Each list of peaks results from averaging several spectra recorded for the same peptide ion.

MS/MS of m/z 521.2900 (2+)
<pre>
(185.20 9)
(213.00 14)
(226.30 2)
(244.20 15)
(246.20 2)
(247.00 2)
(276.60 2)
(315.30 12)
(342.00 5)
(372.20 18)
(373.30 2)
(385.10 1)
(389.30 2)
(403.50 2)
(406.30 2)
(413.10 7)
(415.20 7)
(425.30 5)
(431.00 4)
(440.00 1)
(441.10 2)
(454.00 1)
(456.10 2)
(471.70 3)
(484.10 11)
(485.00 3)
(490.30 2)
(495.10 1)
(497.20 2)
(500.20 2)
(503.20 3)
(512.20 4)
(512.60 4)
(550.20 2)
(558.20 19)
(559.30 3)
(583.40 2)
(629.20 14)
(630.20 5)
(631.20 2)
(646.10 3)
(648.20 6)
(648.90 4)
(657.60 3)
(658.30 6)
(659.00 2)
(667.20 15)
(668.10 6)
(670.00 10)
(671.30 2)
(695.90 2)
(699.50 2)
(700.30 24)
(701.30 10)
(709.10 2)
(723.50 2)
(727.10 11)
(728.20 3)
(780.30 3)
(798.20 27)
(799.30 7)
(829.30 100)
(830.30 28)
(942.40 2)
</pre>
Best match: VIEAAWGAPK
Assignment confidence: 99%
PTMs: none
Formula: C49H76N12O13
Theoretical neutral mass: 1040.5655 Da
Matched intensity: 78%
Bond coverage: 8 of 9
Peak labels: 185.20 [a2]; 213.00 [b2]; 244.20 [y2]; 315.30 [y6++ or y3]; 342.00 [b3]; 372.20 [y4]; 373.30 [y4 isotope]; 413.10 [b4]; 415.20 [y8++]; 471.70 [y9++]; 484.10 [b5]; 485.00 [b5 isotope]; 512.20 [precursor-H2O++]; 558.20 [y5]; 559.30 [y5 isotope]; 629.20 [y6]; 630.20 [y6 isotope]; 670.00 [b6]; 700.30 [y7]; 701.30 [y7 isotope]; 727.10 [b7]; 728.20 [b7 isotope]; 780.30 [b8-H2O]; 798.20 [b8]; 799.30 [b8 isotope]; 829.30 [y8]; 830.30 [y8 isotope]

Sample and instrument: Source organism: Escherichia coli. The method of fragmentation was CID. Fragment m/z values are accurate only to about 0.5.